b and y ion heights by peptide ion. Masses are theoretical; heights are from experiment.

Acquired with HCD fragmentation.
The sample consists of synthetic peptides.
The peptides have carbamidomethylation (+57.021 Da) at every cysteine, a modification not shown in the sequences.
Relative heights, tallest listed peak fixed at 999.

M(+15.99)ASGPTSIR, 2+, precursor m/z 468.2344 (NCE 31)
1) (175.119 110) <y1>
2) (219.080 492) <b2>
3) (287.171 123) <y5²⁺>
4) (288.203 67) <y2>
5) (306.112 69) <b3>
6) (315.682 12) <y6²⁺>
7) (359.198 8) <y7²⁺>
8) (363.133 15) <b4>
9) (375.235 137) <y3>
10) (476.283 92) <y4>
11) (573.336 293) <y5>
12) (630.357 625) <y6>
13) (717.389 999) <y7>
14) (788.426 242) <y8>

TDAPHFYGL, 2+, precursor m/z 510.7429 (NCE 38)
1) (132.102 493) <y1>
2) (189.123 253) <y2>
3) (217.082 999) <b2>
4) (261.619 42) <b5²⁺>
5) (288.119 55) <b3>
6) (352.187 44) <y3>
7) (385.172 41) <b4>
8) (499.255 44) <y4>
9) (522.231 230) <b5>
10) (636.314 209) <y5>
11) (669.299 94) <b6>
12) (733.367 177) <y6>
13) (804.404 87) <y7>
14) (832.362 23) <b7>
15) (889.384 38) <b8>
16) (919.431 28) <y8>

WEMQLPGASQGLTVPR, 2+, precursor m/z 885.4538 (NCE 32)
1) (175.119 11) <y1>
2) (272.172 59) <y2>
3) (316.129 175) <b2>
4) (371.240 13) <y3>
5) (447.170 49) <b3>
6) (472.288 22) <y4>
7) (541.801 70) <y11²⁺>
8) (575.228 48) <b4>
9) (598.343 20) <y12²⁺>
10) (642.393 20) <y6>
11) (688.312 43) <b5>
12) (770.452 13) <y7>
13) (857.484 49) <y8>
14) (928.521 18) <y9>
15) (985.543 55) <y10>
16) (1082.595 999) <y11>
17) (1195.679 137) <y12>
18) (1323.738 41) <y13>
19) (1454.778 44) <y14>

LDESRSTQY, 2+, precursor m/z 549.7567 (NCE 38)
1) (182.081 660) <y1>
2) (229.118 742) <b2>
3) (301.151 7) <b5²⁺>
4) (310.140 72) <y2>
5) (344.667 8) <b6²⁺>
6) (358.161 46) <b3>
7) (395.190 13) <b7²⁺>
8) (411.187 20) <y3>
9) (498.219 15) <y4>
10) (601.294 133) <b5>
11) (654.321 91) <y5>
12) (688.326 91) <b6>
13) (741.353 556) <y6>
14) (789.374 242) <b7>
15) (870.395 914) <y7>
16) (917.432 236) <b8>
17) (985.422 999) <y8>

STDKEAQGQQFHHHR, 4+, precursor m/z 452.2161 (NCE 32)
1) (175.119 514) <y1>
2) (189.087 288) <b2>
3) (312.178 550) <y2>
4) (431.215 139) <y6²⁺>
5) (449.237 731) <y3>
6) (501.583 192) <y12³⁺>
7) (523.755 999) <y8²⁺>
8) (573.608 226) <y14³⁺>
9) (586.296 361) <y4>
10) (587.784 149) <y9²⁺>
11) (623.303 480) <y10²⁺>
12) (679.310 378) <b12²⁺>
13) (687.824 363) <y11²⁺>
14) (733.364 226) <y5>
15) (751.872 155) <y12²⁺>
16) (1046.503 139) <y8>

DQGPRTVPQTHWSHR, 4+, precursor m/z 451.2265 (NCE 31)
1) (175.119 403) <y1>
2) (244.093 188) <b2>
3) (328.162 38) <b6²⁺>
4) (350.174 140) <y8³⁺>
5) (361.678 157) <y5²⁺>
6) (399.210 232) <y3>
7) (412.202 65) <y6²⁺>
8) (476.231 39) <y7²⁺>
9) (501.264 140) <y12³⁺>
10) (520.271 999) <y13³⁺>
11) (524.757 852) <y8²⁺>
12) (562.957 130) <y14³⁺>
13) (585.289 481) <y4>
14) (655.316 55) <b6>
15) (722.348 167) <y5>
16) (754.384 47) <b7>
17) (823.396 179) <y6>

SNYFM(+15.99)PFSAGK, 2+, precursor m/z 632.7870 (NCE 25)
1) (147.113 24) <y1>
2) (202.082 760) <b2>
3) (204.134 114) <y2>
4) (275.171 87) <y3>
5) (362.203 149) <y4>
6) (365.146 378) <b3>
7) (377.184 27) <y7²⁺>
8) (450.718 61) <y8²⁺>
9) (509.272 27) <y5>
10) (512.214 91) <b4>
11) (532.250 302) <y9²⁺>
12) (589.271 31) <y10²⁺>
13) (606.325 999) <y6>
14) (659.249 112) <b5>
15) (753.360 462) <y7>
16) (756.302 1) <b6>
17) (900.428 514) <y8>
18) (903.371 10) <b7>
19) (990.403 9) <b8>
20) (1061.440 10) <b9>
21) (1063.492 249) <y9>
22) (1118.461 3) <b10>
23) (1177.535 2) <y10>

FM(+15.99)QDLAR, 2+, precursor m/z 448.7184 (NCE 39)
1) (175.119 715) <y1>
2) (246.156 257) <y2>
3) (295.111 96) <b2>
4) (359.240 926) <y3>
5) (375.184 24) <y6²⁺>
6) (474.267 516) <y4>
7) (602.326 999) <y5>
8) (749.361 113) <y6>

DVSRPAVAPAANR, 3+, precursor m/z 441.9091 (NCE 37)
1) (175.119 237) <y1>
2) (215.103 75) <b2>
3) (229.622 4) <b4²⁺>
4) (264.648 349) <y5²⁺>
5) (278.148 11) <b5²⁺>
6) (289.162 40) <y2>
7) (300.167 13) <y6²⁺>
8) (302.135 8) <b3>
9) (313.666 13) <b6²⁺>
10) (349.701 8) <y7²⁺>
11) (360.199 288) <y3>
12) (363.201 10) <b7²⁺>
13) (398.719 5) <b8²⁺>
14) (431.236 753) <y4>
15) (433.746 7) <y9²⁺>
16) (458.236 198) <b4>
17) (511.796 7) <y10²⁺>
18) (528.289 999) <y5>
19) (555.312 146) <y11²⁺>
20) (599.326 205) <y6>
21) (604.847 6) <y12²⁺>
22) (626.326 485) <b6>
23) (698.394 251) <y7>
24) (725.394 354) <b7>
25) (769.432 130) <y8>
26) (796.431 121) <b8>
27) (866.484 83) <y9>